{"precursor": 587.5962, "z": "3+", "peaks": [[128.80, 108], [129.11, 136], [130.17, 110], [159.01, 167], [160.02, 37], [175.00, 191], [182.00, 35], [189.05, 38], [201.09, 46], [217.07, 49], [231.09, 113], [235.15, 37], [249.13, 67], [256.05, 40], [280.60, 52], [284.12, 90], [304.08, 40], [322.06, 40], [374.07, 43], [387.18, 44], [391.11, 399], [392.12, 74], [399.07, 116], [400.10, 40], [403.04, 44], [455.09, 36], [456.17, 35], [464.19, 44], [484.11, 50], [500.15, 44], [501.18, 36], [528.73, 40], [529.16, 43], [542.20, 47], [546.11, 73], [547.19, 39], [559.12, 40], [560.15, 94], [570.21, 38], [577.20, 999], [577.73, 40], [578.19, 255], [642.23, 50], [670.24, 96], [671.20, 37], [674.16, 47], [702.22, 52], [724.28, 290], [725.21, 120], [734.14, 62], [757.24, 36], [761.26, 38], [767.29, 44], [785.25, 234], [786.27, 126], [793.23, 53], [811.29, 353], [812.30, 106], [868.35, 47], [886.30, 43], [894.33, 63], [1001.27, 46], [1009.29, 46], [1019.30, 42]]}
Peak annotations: 175.00 [y1 +R], 304.08 [y2 +E], 391.11 [y3 +S], 577.20 [y4 +W], 724.28 [y5 +F], 811.29 [y6 +S], 374.07 [y3-NH3], 560.15 [y4-NH3], 387.18 [b3-H2O], 249.13 [a2], 159.01 [immonium W], 392.12 [y3 isotope], 725.21 [y5 isotope], 812.30 [y6 isotope]
Putative peptide: EFKPWDM(+15.99)SFWSER
Confidence: 99%
Modifications: oxidation on M7
Theoretical neutral mass: 1759.7664 Da
Error: +0.2 ppm
Backbone bonds with an ion: 6 of 12
Source protein: oligopeptidase A (Tery_4649, Q10VV5)
Taxon: Trichodesmium erythraeum

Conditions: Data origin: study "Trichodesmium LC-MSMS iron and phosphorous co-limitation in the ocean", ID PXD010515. The sample is from Trichodesmium erythraeum IMS101. Sample details: strain: IMS101. The digesting enzyme was trypsin. Measurements were performed with Orbitrap Fusion as the instrument. Fragment masses are of low resolution, good to about 0.5 m/z.